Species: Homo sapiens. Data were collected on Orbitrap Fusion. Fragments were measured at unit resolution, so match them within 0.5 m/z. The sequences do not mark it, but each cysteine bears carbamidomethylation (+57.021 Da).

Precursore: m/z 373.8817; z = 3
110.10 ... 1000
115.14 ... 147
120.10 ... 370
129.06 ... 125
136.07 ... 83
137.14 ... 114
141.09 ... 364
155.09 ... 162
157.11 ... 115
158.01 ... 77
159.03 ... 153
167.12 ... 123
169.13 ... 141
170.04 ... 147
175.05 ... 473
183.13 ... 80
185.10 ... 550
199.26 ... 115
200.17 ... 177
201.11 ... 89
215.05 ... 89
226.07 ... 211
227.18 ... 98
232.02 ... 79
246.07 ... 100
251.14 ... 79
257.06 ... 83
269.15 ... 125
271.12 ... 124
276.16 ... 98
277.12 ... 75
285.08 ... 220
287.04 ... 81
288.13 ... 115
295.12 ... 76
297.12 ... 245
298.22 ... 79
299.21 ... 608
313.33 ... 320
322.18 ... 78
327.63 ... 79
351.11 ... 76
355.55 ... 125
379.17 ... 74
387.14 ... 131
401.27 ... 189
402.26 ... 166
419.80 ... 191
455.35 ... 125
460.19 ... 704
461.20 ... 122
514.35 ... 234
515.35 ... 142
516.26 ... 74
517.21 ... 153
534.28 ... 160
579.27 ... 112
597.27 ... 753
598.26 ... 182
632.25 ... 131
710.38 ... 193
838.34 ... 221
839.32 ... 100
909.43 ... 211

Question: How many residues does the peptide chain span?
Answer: Number of residues: 10.

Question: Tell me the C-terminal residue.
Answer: The residue is arginine (R).

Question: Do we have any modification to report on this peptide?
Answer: Yes; a heavy SILAC label on R10.

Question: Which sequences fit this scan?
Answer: {"LPAGAIHFQR(+10.01)": "confident, 99%"}

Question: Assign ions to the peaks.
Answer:
m/z 110.10: imm H
m/z 597.27: y4
m/z 460.19: y3
m/z 299.21: y4++
m/z 185.10: y1
m/z 120.10: imm F
m/z 313.33: y2
m/z 838.34: y7
m/z 909.43: y8
m/z 710.38: y5
m/z 419.80: y7++
m/z 598.26: y4 13C
m/z 455.35: y8++
m/z 167.12: y1-H2O
m/z 461.20: y3 13C
m/z 157.11: y2++
m/z 579.27: y4-H2O
m/z 839.32: y7 13C
m/z 183.13: a2
m/z 295.12: y2-H2O

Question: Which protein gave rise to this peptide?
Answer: Protein OS-9 (OS9, Q13438), residues 75 to 84.

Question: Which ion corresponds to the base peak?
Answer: m/z 110.10 is imm H: the immonium ion of histidine.

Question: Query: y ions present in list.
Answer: y1, y2, y3, y4, y5, y7 and y8.

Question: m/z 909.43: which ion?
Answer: The signal at m/z 909.43 corresponds to y8, namely the last 8 residues (AGAIHFQR), charge 1+.